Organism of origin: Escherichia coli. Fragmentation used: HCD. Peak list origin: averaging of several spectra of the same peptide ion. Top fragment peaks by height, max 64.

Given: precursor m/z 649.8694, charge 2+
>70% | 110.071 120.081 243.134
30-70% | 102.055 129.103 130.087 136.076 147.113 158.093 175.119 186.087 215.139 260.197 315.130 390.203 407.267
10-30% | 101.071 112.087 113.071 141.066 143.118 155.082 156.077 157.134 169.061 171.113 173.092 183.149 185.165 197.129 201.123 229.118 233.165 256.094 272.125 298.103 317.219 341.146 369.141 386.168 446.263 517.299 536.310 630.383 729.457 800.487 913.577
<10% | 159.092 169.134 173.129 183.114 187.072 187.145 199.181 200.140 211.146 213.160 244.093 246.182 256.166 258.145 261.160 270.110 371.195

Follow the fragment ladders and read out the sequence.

Given a precursor m/z of 649.8694 and a charge of 2+, the neutral mass equals 1297.724 Da.

y ladder as read from the C-terminus, with water plus a proton (19.018) as the base:
y1 147.113: +128.095 = K
y2 246.182: +99.069 = V
y3 317.219: +71.037 = A
y4 446.263: +129.044 = E
y5 517.299: +71.036 = A
y6 630.383: +113.084 = L/I
y7 729.457: +99.074 = V
y8 800.487: +71.030 = A
y9 913.577: +113.090 = L/I
Final y -> MH+: 385.15 = a gap (residues unknown)

Stepping through the b ions from the N-terminus, beginning from a proton (1.007):
b2 186.087: +185.080 = a gap that may be A + N, or G + Q (this step gives no order)
b3 315.130: +129.043 = E
b4 386.168: +71.038 = A

These steps get as far as [gap 185.080]EALAVLAEAVK, leaving the gaps open. L stands for leucine or isoleucine, which have the same mass.

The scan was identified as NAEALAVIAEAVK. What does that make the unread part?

185.080 = NA (calculated 185.080)
Whole peptide: calculated 1297.724 Da, measured 1297.724.

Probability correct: 0.99
Fragment matches: [(147.11, "y1"), (246.18, "y2"), (317.22, "y3"), (446.26, "y4"), (517.30, "y5"), (630.38, "y6"), (729.46, "y7"), (800.49, "y8"), (913.58, "y9"), (186.09, "b2"), (315.13, "b3"), (386.17, "b4"), (129.10, "y1-H2O"), (130.09, "y1-NH3"), (169.06, "b2-NH3"), (298.10, "b3-NH3"), (369.14, "b4-NH3"), (158.09, "a2"), (256.17, "int ALA"), (272.13, "int AEA"), (371.20, "int AEAV"), (102.06, "immonium E")]